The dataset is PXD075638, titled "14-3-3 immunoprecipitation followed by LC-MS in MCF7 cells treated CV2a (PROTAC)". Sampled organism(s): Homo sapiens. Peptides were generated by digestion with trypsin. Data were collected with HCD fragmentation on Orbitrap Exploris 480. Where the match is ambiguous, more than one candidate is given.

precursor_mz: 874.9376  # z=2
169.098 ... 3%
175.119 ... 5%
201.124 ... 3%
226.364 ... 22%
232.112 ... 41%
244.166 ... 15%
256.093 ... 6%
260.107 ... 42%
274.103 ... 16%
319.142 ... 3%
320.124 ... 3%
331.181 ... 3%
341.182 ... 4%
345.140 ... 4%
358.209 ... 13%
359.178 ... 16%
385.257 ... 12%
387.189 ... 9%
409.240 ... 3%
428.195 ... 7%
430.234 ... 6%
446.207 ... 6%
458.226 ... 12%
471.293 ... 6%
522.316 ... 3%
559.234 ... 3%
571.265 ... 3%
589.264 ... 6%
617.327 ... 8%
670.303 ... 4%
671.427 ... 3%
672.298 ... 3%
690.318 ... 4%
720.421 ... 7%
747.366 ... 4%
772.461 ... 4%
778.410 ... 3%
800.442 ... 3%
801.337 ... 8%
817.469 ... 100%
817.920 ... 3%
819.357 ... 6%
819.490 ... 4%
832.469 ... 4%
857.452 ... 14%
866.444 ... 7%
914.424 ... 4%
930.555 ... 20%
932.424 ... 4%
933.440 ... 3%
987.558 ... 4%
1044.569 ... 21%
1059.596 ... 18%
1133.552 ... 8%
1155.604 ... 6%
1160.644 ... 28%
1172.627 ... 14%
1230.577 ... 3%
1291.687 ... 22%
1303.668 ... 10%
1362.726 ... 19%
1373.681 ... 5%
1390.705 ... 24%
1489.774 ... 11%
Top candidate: C[+57.0215]VVSMQGNTTSIINPK (99%)
Modified residues: carbamidomethylation on C1
Formula: C72H125N21O25S2
Share of listed intensity explained: 36%
Cleavages seen: 10 of 15
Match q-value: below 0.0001
Protein: Kinesin-like protein KIF1C (KIF1C, O43896)
Residues: 26-41
Organism: Homo sapiens
Neutral mass: 1747.861 Da
Stretches of unproven order: C1-V2, N8-T9, T10-I12, P15-K16
Peak labels:
m/z 232.112: a2
m/z 244.166: y2
m/z 260.107: b2
m/z 331.181: a3
m/z 341.182: y3-NH3
m/z 358.209: y3
m/z 359.178: b3
m/z 428.195: b4-H2O
m/z 446.207: b4
m/z 471.293: y4
m/z 559.234: b5-H2O
m/z 772.461: y7
m/z 987.558: y9
m/z 1044.569: y10
m/z 1155.604: y11-NH3
m/z 1172.627: y11
m/z 1303.668: y12
m/z 1390.705: y13
m/z 1489.774: y14